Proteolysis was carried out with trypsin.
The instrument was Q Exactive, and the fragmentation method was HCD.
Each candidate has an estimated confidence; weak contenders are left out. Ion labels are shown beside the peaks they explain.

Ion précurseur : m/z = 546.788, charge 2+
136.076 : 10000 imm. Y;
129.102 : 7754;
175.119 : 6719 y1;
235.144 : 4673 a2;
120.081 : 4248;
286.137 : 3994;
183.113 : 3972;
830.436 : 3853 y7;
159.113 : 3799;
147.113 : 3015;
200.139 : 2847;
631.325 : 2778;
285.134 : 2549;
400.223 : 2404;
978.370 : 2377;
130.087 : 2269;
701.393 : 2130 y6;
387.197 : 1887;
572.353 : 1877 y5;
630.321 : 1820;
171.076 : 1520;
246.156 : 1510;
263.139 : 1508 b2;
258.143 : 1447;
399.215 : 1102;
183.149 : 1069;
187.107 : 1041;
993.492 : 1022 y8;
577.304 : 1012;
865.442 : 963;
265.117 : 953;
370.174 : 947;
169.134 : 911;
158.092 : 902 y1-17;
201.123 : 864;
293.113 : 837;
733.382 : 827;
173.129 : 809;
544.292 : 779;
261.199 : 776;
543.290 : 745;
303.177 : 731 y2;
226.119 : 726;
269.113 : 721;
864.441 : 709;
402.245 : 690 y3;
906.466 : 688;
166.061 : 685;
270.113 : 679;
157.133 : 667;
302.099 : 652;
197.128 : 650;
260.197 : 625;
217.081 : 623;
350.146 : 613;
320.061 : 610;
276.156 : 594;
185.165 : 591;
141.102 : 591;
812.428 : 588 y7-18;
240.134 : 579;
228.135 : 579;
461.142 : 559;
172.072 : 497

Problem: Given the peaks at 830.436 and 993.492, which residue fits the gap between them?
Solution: The gap is 163.056, which matches tyrosine (Y), residue mass 163.063.

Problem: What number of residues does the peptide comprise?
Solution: The peptide is 9 residues long.

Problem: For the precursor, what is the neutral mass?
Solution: 1091.561 Da. Working: subtract the proton mass 1.00728 from the m/z, then multiply by 2.

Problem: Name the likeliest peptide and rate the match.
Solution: VYEEGLVQR
ID confidence: 99%